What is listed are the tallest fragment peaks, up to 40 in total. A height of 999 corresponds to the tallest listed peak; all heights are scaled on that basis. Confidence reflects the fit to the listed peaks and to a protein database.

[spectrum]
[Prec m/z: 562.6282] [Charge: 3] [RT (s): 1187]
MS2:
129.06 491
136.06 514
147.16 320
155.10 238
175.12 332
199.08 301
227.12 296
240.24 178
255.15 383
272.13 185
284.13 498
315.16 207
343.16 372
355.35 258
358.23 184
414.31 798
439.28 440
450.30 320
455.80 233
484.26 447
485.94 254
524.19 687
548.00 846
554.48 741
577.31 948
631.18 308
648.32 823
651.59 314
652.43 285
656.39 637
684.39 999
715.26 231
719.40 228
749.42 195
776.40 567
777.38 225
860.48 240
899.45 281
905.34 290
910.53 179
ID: LQR[Methyl]GGSAPEGAAYAAPR, probability 80% or something else, probability 20%
Neutral mass: 1684.863 Da
Assignments: 136.06 -> immonium Y | 175.12 -> y1 | 272.13 -> y2 | 343.16 -> y3 | 414.31 -> y4 | 455.80 -> b9²⁺ | 484.26 -> b10²⁺ | 577.31 -> y5 | 648.32 -> y6 | 684.39 -> b7 | 719.40 -> y7 | 776.40 -> y8 | 777.38 -> y8 M+1 | 905.34 -> y9 | 910.53 -> b9

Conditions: The sample is from Mus musculus. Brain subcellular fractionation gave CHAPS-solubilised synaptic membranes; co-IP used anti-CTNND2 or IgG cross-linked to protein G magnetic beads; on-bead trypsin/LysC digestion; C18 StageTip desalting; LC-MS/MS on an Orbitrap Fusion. Proteolytic enzyme: trypsin. The spectra come from Orbitrap Fusion, and fragmentation was by HCD. MS2 resolution: low (0.5 m/z tolerance).